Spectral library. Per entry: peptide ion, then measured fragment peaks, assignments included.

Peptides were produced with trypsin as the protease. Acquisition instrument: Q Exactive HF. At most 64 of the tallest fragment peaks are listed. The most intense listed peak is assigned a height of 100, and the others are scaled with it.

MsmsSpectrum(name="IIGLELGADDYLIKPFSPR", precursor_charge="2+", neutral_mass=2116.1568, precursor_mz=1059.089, data=[(171.112, 11.75, "int. IG"), (175.118, 22.75, "y1"), (199.180, 22.74, "a2"), (201.122, 7.43), (215.138, 3.58), (227.174, 12.32, "b2"), (272.171, 3.80, "y2"), (284.195, 34.95, "b3"), (300.154, 15.49, "int. GLE"), (413.237, 29.28, "int. IGLE"), (526.321, 15.69, "b5"), (603.323, 100.00, "y5"), (731.417, 36.24, "y6"), (844.496, 7.52, "y7"), (945.995, 3.65, "y17 2+"), (946.499, 6.72, "y17 2+ isotope"), (1120.650, 17.14, "y9"), (1235.679, 11.04, "y10"), (1350.703, 11.55, "y11"), (1478.759, 32.91, "y13"), (1591.849, 7.79, "y14")])
Estimated confidence: 99%